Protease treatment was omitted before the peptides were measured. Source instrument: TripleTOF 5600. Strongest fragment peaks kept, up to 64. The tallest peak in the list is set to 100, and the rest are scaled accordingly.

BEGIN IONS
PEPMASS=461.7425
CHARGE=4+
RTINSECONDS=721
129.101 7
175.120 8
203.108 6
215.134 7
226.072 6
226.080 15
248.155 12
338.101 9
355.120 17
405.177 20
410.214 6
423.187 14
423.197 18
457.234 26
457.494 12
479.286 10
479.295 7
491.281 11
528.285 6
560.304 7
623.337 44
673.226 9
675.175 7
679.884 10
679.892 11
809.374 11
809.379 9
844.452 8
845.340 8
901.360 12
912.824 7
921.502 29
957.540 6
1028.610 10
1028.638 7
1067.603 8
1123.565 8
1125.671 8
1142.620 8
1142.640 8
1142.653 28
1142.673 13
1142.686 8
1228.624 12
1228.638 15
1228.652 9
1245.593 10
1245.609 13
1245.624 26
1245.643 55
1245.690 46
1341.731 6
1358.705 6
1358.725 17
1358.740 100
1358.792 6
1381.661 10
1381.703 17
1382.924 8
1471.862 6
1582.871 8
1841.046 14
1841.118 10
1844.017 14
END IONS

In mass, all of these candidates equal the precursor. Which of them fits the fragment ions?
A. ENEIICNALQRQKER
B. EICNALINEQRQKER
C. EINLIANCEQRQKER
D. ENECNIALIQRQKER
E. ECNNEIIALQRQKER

A, ENEIICNALQRQKER. b and y ions with a match: 13 for A, 3 for B, 3 for C, 7 for D and 6 for E.

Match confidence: confident
Peak assignments: 1245.643 (y10); 623.337 (y10²⁺); 457.234 (precursor-H2O⁴⁺); 1358.725 (y11); 355.120 (b3-H2O); 226.080 (b2-H2O); 1228.624 (y10-NH3); 457.494 (precursor-NH3⁴⁺); 491.281 (y12³⁺); 479.286 (y7²⁺); 1028.610 (y8); 679.884 (y11²⁺); 844.452 (y6); 1142.640 (y9); 1582.871 (y13-H2O); 175.120 (y1); 560.304 (y4); 1341.731 (y11-NH3); 957.540 (y7); 1471.862 (y12)